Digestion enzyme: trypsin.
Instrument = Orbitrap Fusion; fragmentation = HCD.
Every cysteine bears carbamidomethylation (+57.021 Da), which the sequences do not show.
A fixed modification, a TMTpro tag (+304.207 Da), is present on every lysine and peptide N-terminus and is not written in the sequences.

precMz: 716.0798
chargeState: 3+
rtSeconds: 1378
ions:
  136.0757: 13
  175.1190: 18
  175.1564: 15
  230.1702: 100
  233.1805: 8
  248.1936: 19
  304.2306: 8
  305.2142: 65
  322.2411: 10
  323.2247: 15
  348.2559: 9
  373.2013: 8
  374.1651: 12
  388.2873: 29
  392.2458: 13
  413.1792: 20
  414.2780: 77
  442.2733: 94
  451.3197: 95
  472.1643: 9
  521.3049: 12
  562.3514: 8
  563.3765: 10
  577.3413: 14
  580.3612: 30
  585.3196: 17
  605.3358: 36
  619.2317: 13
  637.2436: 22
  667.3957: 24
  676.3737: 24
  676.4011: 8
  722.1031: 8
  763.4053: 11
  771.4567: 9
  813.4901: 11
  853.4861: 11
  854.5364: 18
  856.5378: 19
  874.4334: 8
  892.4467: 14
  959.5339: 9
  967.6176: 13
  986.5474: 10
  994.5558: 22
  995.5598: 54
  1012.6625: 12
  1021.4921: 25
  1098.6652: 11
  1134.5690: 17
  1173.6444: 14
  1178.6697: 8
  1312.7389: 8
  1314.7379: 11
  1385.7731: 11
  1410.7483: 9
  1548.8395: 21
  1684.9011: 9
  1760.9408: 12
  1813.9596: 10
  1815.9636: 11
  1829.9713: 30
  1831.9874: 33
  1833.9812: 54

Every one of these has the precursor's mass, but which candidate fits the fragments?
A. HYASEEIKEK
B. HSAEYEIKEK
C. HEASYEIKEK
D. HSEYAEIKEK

Which one? A, HYASEEIKEK. Matched b and y ions per candidate: 12 for A, 8 for B, 8 for C and 8 for D.

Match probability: 0.99
Interpreted peaks: imm(Y) = 136.08; cleaved tag = 305.21; b4-H2O²⁺ = 373.20; a1 = 414.28; b1 = 442.27; y1 = 451.32; y2-H2O = 562.35; y4²⁺ = 563.38; a2 = 577.34; y2 = 580.36; b2 = 605.34; b3 = 676.37; b4 = 763.41; y8²⁺ = 771.46; b5-H2O = 874.43; b5 = 892.45; y3 = 1012.66; b6 = 1021.49; b7 = 1134.57